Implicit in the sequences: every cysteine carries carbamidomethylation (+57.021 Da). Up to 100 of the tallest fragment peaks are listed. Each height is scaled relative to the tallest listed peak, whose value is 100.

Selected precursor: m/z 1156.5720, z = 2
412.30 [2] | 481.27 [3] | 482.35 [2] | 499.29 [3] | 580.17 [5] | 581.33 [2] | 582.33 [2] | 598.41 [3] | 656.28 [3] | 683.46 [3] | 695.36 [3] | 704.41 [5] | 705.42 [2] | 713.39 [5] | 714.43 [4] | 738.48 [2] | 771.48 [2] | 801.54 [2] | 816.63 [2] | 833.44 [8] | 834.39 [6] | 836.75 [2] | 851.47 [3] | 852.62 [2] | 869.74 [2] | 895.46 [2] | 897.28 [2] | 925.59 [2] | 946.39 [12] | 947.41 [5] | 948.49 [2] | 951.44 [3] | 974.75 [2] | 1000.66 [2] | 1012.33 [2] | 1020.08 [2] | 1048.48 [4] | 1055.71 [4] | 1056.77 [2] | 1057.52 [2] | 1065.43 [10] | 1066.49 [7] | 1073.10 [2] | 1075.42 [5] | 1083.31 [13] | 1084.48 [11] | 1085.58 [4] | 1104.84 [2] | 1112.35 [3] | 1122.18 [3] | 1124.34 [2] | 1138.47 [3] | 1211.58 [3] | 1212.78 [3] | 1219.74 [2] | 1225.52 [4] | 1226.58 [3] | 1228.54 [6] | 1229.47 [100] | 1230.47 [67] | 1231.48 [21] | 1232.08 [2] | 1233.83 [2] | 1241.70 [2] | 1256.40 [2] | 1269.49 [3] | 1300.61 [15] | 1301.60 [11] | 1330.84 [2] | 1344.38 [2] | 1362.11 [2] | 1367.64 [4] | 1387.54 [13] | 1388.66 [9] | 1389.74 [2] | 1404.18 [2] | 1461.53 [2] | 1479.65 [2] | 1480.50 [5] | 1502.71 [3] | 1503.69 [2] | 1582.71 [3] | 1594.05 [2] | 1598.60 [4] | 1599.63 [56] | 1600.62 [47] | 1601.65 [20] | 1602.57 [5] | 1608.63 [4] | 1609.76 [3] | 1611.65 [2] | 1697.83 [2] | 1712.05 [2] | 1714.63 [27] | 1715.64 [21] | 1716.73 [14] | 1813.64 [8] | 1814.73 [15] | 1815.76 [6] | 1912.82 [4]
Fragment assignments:
412.30  y3 +VQR[+10.0083]
704.41  y5 +YE
833.44  y6 +E
946.39  y7 +I
1075.42  y8 +E
1229.47  y10 +PG
1300.61  y11 +A
1387.54  y12 +S
1502.71  y13 +D
1599.63  y14 +P
1714.63  y15 +D
1813.64  y16 +V
1912.82  y17 +V
499.29  b5
598.41  b6 +V
713.39  b7 +D
1012.33  b10 +PDS
1083.31  b11 +A
1479.65  b15
1608.63  b16 +E
1211.58  y10-H2O
1582.71  y14-NH3
481.27  b5-H2O
580.17  b6-H2O
695.36  b7-H2O
1065.43  b11-H2O
897.28  a9
705.42  y5+i
947.41  y7+i
1084.48  b11+i
1230.47  y10+i
1301.60  y11+i
1388.66  y12+i
1503.69  y13+i
1600.62  y14+i
1609.76  b16+i
1715.64  y15+i
Ranking: {"AQLSVVDPDSAPGEIEYEVQR[+10.0083]": "99%"}
Chemical formula: C93[13C]6H156N22[15N]4O37
Calculated monoisotopic mass: 2311.1207 Da
Precursor mass error: +3.8 ppm
Source protein: Chondroitin sulfate proteoglycan 4 (CSPG4, Q6UVK1)
Neutral mass: 2311.129 Da
Order taken from the database: A1-S4, P12-G13, Y17-E18, V19-R21

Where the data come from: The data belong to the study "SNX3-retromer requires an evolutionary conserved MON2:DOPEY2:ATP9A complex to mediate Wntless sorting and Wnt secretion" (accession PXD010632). This sample is of Homo sapiens origin. Experimental condition: strain: RPE-1; material: cell lysate; extract: GFP nanotrap immunoprecipitation; silac channels: GFP (light), GFP-SNX3 (medium), GFP-SNX12 (heavy). Protease: trypsin. Spectra were recorded on LTQ Orbitrap Velos using CID fragmentation. Fragments were measured at unit resolution, so match them within 0.5 m/z.